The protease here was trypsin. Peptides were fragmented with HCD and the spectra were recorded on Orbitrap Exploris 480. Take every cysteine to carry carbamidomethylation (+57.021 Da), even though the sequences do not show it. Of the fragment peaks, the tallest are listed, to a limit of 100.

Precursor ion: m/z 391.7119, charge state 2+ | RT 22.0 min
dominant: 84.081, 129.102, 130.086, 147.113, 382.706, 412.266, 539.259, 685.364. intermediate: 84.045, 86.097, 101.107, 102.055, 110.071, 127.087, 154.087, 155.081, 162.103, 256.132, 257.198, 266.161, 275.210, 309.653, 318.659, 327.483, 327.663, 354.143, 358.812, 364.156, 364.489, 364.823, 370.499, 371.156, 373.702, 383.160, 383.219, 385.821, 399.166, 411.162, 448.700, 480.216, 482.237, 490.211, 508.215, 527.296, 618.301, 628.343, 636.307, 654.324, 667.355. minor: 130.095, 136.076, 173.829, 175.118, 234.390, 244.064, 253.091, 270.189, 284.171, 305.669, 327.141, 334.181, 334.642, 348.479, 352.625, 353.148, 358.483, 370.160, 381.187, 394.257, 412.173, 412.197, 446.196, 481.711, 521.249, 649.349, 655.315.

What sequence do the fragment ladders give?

The 2+ precursor at m/z 391.7119 corresponds to a neutral mass of 781.409 Da.

y series | from C-terminus | start H2O + H+ (19.018):
y1 147.113: +128.095 = K
y2 275.210: +128.097 = K
y3 412.266: +137.056 = H
y4 527.296: +115.030 = D
y5 628.343: +101.047 = T
y6 685.364: +57.021 = G
The last y ion falls 97.05 short of MH+, which corresponds to P

b fragments, read from the N-terminus, starting with one proton (1.007):
b2 155.081: +154.074 = possibly G + P (order not shown)
b3 256.132: +101.051 = T
b4 371.156: +115.024 = D
b5 508.215: +137.059 = H
b6 636.307: +128.092 = K
Remaining mass between the last b ion and MH+ - H2O: 128.10 = K

The sequence assigned to this spectrum is PGTDHKK, and its computed mass is 781.408 Da.

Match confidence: 99%
Annotated peaks:
imm. K-NH3	84.081
imm. K	101.107
imm. H	110.071
a2	127.087
y1-H2O	129.102
y1-NH3	130.086
y1	147.113
b2	155.081
int DH	253.091
b3	256.132
y2-H2O	257.198
int HK	266.161
y2	275.210
y5-H2O(2+)	305.669
b6-H2O(2+)	309.653
b6(2+)	318.659
y6-H2O(2+)	334.181
b4-H2O	353.148
int TDH	354.143
b4	371.156
int DHK	381.187
prec-H2O(2+)	382.706
y3-H2O	394.257
int GTDH	411.162
y3	412.266
int TDHK	482.237
b5-H2O	490.211
b5	508.215
y4	527.296
b6-H2O	618.301
y5	628.343
b6	636.307
y6-H2O	667.355
y6	685.364